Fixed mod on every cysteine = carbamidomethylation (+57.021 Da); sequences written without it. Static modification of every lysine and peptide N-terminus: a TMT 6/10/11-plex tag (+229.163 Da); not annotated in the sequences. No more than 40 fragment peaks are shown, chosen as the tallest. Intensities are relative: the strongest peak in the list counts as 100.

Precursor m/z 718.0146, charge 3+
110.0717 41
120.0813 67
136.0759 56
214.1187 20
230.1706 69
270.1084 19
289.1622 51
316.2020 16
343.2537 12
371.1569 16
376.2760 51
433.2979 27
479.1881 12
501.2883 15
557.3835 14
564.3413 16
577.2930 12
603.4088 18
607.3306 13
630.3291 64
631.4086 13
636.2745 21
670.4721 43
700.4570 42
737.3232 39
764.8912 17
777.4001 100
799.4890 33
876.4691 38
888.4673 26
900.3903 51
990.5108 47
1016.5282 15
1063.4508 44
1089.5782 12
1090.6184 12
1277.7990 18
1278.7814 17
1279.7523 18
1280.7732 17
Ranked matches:
- AAEEFVNVYYTTMDNR [0.99]
Calculated monoisotopic mass: 2151.0146 Da | Intensity explained: 56% | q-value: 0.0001 | Source protein: NTF2-related export protein (Nxt1, B2RZ65) | Location: 16-31 | Residues whose order the peaks leave open: A1-E3, T12-D14, N15-R16
Matched peaks:
- 777.40: b5
- 230.17: whole tag
- 120.08: immonium F
- 630.33: b4
- 136.08: immonium Y
- 900.39: y7
- 289.16: y2
- 990.51: b7
- 1063.45: y8
- 737.32: y6
- 876.47: b6
- 636.27: y5
- 214.12: int(VN)
- 501.29: b3
- 1089.58: b8

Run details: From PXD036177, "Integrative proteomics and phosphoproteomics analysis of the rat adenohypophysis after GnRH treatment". The sample derives from Rattus norvegicus. Sample conditions: material: adenohypophysis; multiplexed conditions: negative control and GnRH (gonadorelin) treated. Protease used: trypsin. Setup: Q Exactive HF, HCD.